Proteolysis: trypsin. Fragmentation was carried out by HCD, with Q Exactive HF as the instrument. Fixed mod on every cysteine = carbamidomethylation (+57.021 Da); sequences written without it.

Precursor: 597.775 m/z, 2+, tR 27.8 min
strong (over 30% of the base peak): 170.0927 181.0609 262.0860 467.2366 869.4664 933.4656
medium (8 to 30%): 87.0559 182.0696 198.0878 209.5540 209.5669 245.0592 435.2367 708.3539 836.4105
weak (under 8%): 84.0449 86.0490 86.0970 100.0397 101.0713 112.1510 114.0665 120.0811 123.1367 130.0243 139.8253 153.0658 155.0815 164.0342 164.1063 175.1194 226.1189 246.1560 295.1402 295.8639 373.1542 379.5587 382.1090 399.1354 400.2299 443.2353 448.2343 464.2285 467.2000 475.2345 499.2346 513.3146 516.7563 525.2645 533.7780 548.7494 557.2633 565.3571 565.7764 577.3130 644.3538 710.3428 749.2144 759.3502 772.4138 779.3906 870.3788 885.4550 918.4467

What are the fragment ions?
86.0970 [imm. L/I], 87.0559 [a_1], 155.0815 [internal PG], 175.1194 [y_1], 198.0878 [b_2-CH4SO], 226.1189 [internal PGA], 245.0592 [b_2-NH3], 246.1560 [y_2], 262.0860 [b_2], 295.1402 [b_3-CH4SO], 373.1542 [internal M[Oxidation]PGA], 399.1354 [b_4-NH3], 400.2299 [y_4-CH4SO], 435.2367 [y_9-CH4SO++], 464.2285 [y_4], 467.2366 [y_9++], 513.3146 [y_5-CH4SO], 565.7764 [precursor-CH4SO++], 577.3130 [y_5], 644.3538 [y_6-CH4SO], 708.3539 [y_6], 772.4138 [y_8-CH4SO], 779.3906 [y_7], 836.4105 [y_8], 869.4664 [y_9-CH4SO], 933.4656 [y_9]

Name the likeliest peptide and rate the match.
* NM[Oxidation]PGAMIAM[Oxidation]AR 98%

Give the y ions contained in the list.
y1, y2, y4, y5, y6, y7, y8 and y9.

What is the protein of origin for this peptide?
Dihydroxy-acid dehydratase (ilvD, P74689), residues 126 to 136.

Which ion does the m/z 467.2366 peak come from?
m/z 467.2366 represents y_9++, namely the last 9 residues (PGAMIAMAR), charge 2+.